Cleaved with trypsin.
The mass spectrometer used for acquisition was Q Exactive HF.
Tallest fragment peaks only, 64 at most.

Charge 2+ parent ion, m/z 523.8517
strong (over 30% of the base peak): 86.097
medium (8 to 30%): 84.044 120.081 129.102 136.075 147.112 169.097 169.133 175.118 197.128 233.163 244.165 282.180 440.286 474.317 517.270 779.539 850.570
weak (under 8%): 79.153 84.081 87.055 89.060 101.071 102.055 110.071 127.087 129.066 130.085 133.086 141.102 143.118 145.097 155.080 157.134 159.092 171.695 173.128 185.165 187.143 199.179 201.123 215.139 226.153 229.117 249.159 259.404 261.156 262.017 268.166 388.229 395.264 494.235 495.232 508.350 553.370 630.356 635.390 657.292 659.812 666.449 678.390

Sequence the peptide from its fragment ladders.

The precursor at m/z 523.8517, charge 2+, has a neutral mass of 1045.689 Da.

Reading from the C-terminal end, the y series starts at water plus a proton (19.018):
y1 147.112: +128.094 = K
y2 244.165: +97.053 = P
y4 440.286: +196.121 = a gap that could be P + V
y5 553.370: +113.084 = L/I
y6 666.449: +113.079 = L/I
y7 779.539: +113.090 = L/I
y8 850.570: +71.031 = A
Subtracting the last y ion from MH+: 196.13 = a gap that could be P + V

The b series goes from the N-terminus, and its starting value is a proton (1.007):
b2 197.128: +196.121 = a gap that could be P + V
b3 268.166: +71.038 = A

Combined: (196.121 Da)ALLL(196.121 Da)PK. These steps give only the mass of each gap. Mass does not tell L from I, so L stands for either.

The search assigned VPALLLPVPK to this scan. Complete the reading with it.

196.121 Da is VP, whose residues add up to 196.121.
196.121 Da is PV, whose residues add up to 196.121.
Whole peptide: calculated 1045.690 Da, measured 1045.689.

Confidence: very high, 99%
Fragment annotation:
imm L/I 86.097
y9^2+ 474.317
y2 244.165
y7 779.539
b2 197.128
internal-PA 169.097
a2 169.133
y8 850.570
y1 147.112
y4 440.286
internal-PAL 282.180
y1-H2O 129.102
y6 666.449
imm K-NH3 84.081
internal-PALL 395.264
internal-PA-CO 141.102
internal-PALLL 508.350
y5 553.370
b3 268.166
y1-NH3 130.085
y2-H2O 226.153